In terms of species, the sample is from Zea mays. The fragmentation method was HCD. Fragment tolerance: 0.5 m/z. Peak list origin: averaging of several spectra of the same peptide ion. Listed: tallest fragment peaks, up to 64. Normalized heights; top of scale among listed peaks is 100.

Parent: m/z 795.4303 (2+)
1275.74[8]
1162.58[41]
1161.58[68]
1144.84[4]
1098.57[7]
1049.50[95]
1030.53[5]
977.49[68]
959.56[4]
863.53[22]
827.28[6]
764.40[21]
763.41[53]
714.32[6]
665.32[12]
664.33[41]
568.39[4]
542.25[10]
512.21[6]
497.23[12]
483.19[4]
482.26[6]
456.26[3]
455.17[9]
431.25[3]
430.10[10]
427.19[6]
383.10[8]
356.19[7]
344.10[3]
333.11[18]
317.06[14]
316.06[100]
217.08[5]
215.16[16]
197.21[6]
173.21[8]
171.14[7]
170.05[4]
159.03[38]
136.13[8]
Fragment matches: 159.03 is a2 | 170.05 is b2-NH3 | 215.16 is y2-NH3 | 316.06 is b3 | 333.11 is y3 | 542.25 is b5 | 664.33 is y6 | 665.32 is y6 isotope | 763.41 is y7 | 764.40 is y7 isotope | 827.28 is b8 | 959.56 is y9-H2O | 977.49 is y9 | 1030.53 is y10-H2O | 1161.58 is y11 | 1162.58 is y11 isotope
Suggested sequence: GEELIADVVLFATGR
Assignment confidence: firm, 99%
Modified residues: none | Molecular formula: C71H116N18O23 | Calculated mass: 1588.8461 Da | Explained intensity: 65% | Backbone bonds with an ion: 7 of 14